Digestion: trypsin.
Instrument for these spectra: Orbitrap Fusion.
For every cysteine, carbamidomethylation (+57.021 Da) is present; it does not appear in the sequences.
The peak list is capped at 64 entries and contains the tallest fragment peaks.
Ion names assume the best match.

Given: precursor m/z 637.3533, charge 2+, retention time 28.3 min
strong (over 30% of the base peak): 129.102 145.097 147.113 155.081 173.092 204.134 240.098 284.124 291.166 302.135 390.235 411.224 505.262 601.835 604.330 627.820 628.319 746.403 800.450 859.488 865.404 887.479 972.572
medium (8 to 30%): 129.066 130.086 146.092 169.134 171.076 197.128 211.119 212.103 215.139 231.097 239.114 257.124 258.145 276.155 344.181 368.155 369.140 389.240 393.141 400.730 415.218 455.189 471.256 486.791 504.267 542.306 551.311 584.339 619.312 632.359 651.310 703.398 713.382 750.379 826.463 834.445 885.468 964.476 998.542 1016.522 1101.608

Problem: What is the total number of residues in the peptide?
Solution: 11 residues.

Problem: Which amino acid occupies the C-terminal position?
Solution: Lysine (K).

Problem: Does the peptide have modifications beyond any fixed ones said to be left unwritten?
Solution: None.

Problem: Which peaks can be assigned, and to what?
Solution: y_1-H2O at 129.10 | y_1-NH3 at 130.09 | a_2 at 145.10 | y_1 at 147.11 | b_2-H2O at 155.08 | b_2 at 173.09 | y_2-H2O at 258.15 | y_2 at 276.16 | b_3-H2O at 284.12 | b_3 at 302.14 | int. TEL at 344.18 | y_3 at 389.24 | b_4 at 415.22 | int. LNKD at 471.26 | y_8²⁺ at 486.79 | y_4 at 504.27 | y_9-H2O²⁺ at 542.31 | y_9²⁺ at 551.31 | y_10²⁺ at 601.84 | y_5 at 632.36 | y_6 at 746.40 | y_7 at 859.49 | b_8 at 885.47 | y_8 at 972.57 | b_9 at 998.54 | y_9 at 1101.61

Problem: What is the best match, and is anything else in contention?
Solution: ATELLNKDLEK
Conf.: 99%